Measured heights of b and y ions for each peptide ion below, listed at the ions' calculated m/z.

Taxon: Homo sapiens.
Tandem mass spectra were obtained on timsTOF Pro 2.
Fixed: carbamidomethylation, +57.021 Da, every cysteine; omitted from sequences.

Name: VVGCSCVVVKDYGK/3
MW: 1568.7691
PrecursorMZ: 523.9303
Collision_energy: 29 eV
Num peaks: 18
367.198 72 y3
416.196 60 b4
482.225 45 y4
503.228 22 b5
577.797 55 y10^2+
610.320 76 y5
657.813 37 y11^2+
663.259 30 b6
686.323 46 y12^2+
709.388 100 y6
712.339 58 b13^2+
735.858 7 y13^2+
762.327 18 b7
808.456 91 y7
907.525 32 y8
960.464 34 b9
1067.555 21 y9
1154.587 20 y10

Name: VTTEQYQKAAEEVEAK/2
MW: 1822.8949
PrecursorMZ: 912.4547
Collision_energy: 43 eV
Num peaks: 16
347.193 100 y3
431.214 59 b4
446.261 71 y4
559.272 79 b5
575.304 65 y5
704.346 71 y6
722.336 62 b6
775.383 68 y7
846.420 84 y8
974.515 59 y9
1049.526 40 b9
1102.574 48 y10
1120.563 60 b10
1249.606 53 b11
1265.637 47 y11
1606.760 29 b14

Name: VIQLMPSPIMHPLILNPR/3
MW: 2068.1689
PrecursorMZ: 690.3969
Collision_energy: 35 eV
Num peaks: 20
341.218 53 b3
454.302 36 b4
499.299 29 y4
545.813 43 y9^2+
585.343 34 b5
612.383 27 y5
650.882 72 y11^2+
694.398 54 y12^2+
725.467 27 y6
742.924 100 y13^2+
808.444 48 y14^2+
822.520 56 y7
864.986 27 y15^2+
866.480 27 b8
959.578 26 y8
1090.619 23 y9
1203.703 17 y10
1387.788 45 y12
1484.841 18 y13
1615.881 6 y14

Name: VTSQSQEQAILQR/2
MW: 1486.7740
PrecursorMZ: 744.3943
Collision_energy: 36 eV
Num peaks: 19
303.178 32 y2
416.214 74 b4
416.262 47 y3
503.246 57 b5
529.346 43 y4
600.383 100 y5
631.305 14 b6
728.441 51 y6
760.347 33 b7
857.484 55 y7
888.406 55 b8
959.443 41 b9
985.543 58 y8
1072.527 7 b10
1072.575 32 y9
1185.611 50 b11
1200.633 17 y10
1287.665 29 y11
1388.713 41 y12

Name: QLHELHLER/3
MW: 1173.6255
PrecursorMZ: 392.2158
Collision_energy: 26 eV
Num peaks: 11
277.656 57 y4^2+
304.162 48 y2
398.719 35 y6^2+
417.246 92 y3
467.249 32 y7^2+
508.251 17 b4
554.305 100 y4
621.336 20 b5
667.389 72 y5
796.431 62 y6
933.490 20 y7

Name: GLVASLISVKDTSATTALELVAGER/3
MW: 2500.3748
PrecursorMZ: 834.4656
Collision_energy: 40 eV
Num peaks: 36
270.181 37 b3
304.162 23 y2
322.690 21 y6^2+
341.218 50 b4
361.183 10 y3
428.250 9 b5
432.220 94 y4
531.289 52 y5
541.334 19 b6
542.324 21 b11^2+
592.848 10 b12^2+
644.373 29 y6
654.419 32 b7
741.451 30 b8
767.391 22 y15^2+
772.930 3 b16^2+
773.415 100 y7
808.449 27 b17^2+
831.439 18 y16^2+
840.519 8 b9
880.973 42 y17^2+
886.499 32 y8
924.489 30 y18^2+
929.512 33 b19^2+
957.536 28 y9
981.031 26 y19^2+
1037.573 4 y20^2+
1058.584 38 y10
1081.089 23 y21^2+
1116.608 39 y22^2+
1159.632 27 y11
1184.688 9 b12
1230.669 14 y12
1317.701 25 y13
1342.758 8 b14
1443.805 8 b15

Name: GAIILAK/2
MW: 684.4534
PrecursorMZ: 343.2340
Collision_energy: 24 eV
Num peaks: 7
218.150 100 y2
242.150 19 b3
331.234 67 y3
444.318 91 y4
468.318 26 b5
557.402 33 y5
628.439 46 y6

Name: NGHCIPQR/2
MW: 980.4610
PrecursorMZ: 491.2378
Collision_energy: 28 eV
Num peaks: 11
303.178 10 y2
309.131 29 b3
400.230 64 y3
469.161 14 b4
513.314 17 y4
582.245 9 b5
673.345 100 y5
679.298 13 b6
807.357 2 b7
810.404 28 y6
867.425 13 y7

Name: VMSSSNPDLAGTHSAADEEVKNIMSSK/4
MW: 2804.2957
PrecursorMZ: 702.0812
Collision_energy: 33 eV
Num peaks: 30
231.116 32 b2
318.148 16 b3
321.177 26 y3
452.217 22 y4
518.279 53 y9^2+
565.301 38 y5
582.800 42 y10^2+
606.255 21 b6
675.832 21 y12^2+
679.344 55 y6
711.351 39 y13^2+
754.867 34 y14^2+
807.439 12 y7
821.362 13 b17^2+
823.396 25 y15^2+
873.920 45 y16^2+
902.431 58 y17^2+
906.508 32 y8
937.949 40 y18^2+
950.405 28 b19^2+
994.491 34 y19^2+
1035.550 9 y9
1052.005 23 y20^2+
1100.531 100 y21^2+
1157.553 35 y22^2+
1160.525 17 b12
1164.593 12 y10
1201.069 39 y23^2+
1244.585 42 y24^2+
1350.657 20 y12

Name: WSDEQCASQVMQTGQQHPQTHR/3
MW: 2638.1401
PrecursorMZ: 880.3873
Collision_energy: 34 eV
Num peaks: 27
274.119 49 b2
388.202 38 y6^2+
389.146 28 b3
413.226 58 y3
518.188 19 b4
541.284 47 y4
544.771 47 y9^2+
595.295 58 y10^2+
638.337 41 y5
646.247 30 b5
659.324 79 y11^2+
724.844 66 y12^2+
774.378 58 y13^2+
775.396 53 y6
806.277 14 b6
838.408 47 y14^2+
877.315 25 b7
881.924 47 y15^2+
903.454 33 y7
917.442 35 y16^2+
997.458 51 y17^2+
1001.413 56 b17^2+
1061.487 100 y18^2+
1088.534 19 y9
1126.008 32 y19^2+
1183.522 59 y20^2+
1227.038 54 y21^2+

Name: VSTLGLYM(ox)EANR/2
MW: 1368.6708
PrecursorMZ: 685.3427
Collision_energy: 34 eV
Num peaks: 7
360.199 57 y3
636.277 78 y5
799.340 100 y6
912.424 82 y7
969.446 90 y8
1082.530 60 y9
1183.578 62 y10

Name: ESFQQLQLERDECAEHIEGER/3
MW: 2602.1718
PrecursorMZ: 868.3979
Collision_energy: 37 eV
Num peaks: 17
370.688 84 y6^2+
492.209 41 b4
603.310 49 y5
615.264 89 y10^2+
620.267 100 b5
733.352 47 b6
750.828 64 y12^2+
869.411 68 y7
871.892 26 y14^2+
932.413 85 b15^2+
935.921 91 y15^2+
940.448 81 y8
992.463 51 y16^2+
1056.492 72 y17^2+
1057.484 76 b17^2+
1120.522 62 y18^2+
1122.005 56 b18^2+